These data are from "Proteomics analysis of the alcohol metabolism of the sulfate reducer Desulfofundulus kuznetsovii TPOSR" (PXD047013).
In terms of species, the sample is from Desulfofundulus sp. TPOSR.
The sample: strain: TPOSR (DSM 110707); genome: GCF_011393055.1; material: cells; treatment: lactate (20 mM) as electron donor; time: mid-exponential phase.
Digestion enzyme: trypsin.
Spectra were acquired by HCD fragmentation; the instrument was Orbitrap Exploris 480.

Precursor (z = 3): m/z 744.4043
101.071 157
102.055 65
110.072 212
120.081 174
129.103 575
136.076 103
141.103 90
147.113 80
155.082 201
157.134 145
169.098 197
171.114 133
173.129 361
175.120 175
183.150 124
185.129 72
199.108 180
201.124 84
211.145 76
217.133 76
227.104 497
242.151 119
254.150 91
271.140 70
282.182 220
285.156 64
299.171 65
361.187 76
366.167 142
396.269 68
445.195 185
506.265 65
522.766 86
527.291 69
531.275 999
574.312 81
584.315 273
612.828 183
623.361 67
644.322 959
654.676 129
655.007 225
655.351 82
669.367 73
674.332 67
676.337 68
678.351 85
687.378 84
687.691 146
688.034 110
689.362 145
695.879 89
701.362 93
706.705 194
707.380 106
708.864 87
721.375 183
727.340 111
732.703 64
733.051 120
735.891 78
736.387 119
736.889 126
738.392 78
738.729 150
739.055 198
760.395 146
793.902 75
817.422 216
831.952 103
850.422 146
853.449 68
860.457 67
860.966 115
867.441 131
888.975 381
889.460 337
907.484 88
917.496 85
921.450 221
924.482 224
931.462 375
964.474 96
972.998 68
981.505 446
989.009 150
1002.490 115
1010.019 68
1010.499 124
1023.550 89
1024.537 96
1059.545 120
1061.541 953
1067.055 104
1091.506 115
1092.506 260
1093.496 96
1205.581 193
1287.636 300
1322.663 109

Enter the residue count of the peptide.
22 residues.

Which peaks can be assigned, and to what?
102.055  immonium E
110.072  immonium H
171.114  b2
175.120  y1
361.187  y7 2+
527.291  y5
574.312  y11 2+
584.315  y6
654.676  y19 3+
655.007  y19 3+ isotope
687.691  y20 3+
695.879  y13 2+
706.705  y21 3+
721.375  y7
738.392  prec-H2O 3+
738.729  prec-NH3 3+
760.395  y14 2+
850.422  y8
860.457  y16 2+
860.966  y16 2+ isotope
888.975  y17 2+
921.450  y9
924.482  y18 2+
972.998  y19-NH3 2+
981.505  y19 2+
1059.545  y21 2+

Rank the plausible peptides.
- IGVNAGSLEKDLLAEHGGPTPR [high, 99%]